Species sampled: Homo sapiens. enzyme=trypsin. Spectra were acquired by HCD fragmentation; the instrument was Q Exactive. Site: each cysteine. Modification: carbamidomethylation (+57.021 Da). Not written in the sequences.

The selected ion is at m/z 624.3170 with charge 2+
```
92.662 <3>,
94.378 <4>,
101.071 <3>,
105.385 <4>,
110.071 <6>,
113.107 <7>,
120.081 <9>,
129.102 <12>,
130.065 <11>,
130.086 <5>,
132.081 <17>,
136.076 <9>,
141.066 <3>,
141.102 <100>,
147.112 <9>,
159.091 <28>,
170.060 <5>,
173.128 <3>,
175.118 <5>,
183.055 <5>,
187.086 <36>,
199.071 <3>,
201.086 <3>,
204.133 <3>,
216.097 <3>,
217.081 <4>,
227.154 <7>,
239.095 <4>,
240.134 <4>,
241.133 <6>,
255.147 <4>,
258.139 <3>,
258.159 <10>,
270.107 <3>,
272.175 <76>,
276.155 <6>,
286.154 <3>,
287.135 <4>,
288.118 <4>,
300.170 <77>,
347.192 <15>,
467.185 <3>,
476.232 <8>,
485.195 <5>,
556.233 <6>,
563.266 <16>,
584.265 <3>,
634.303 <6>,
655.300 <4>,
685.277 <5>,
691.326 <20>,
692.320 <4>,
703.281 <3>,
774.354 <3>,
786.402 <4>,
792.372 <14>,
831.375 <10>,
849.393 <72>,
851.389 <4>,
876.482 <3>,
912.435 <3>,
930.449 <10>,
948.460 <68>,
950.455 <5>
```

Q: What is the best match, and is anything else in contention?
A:
- LWVGTGASEAEK	confident

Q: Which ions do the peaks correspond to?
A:
129.102 → y1-H2O
130.086 → y1-NH3
147.112 → y1
159.091 → imm W
199.071 → int(SE-H2O)
201.086 → int(EA)
216.097 → int(GTG)
217.081 → int(SE)
258.159 → int(WV-CO)
270.107 → int(ASE-H2O)
272.175 → a2
276.155 → y2
286.154 → int(WV)
287.135 → int(GTGA)
288.118 → int(ASE)
300.170 → b2
347.192 → y3
476.232 → y4
563.266 → y5
634.303 → y6
691.326 → y7
774.354 → y8-H2O
792.372 → y8
831.375 → y9-H2O
849.393 → y9
930.449 → y10-H2O
948.460 → y10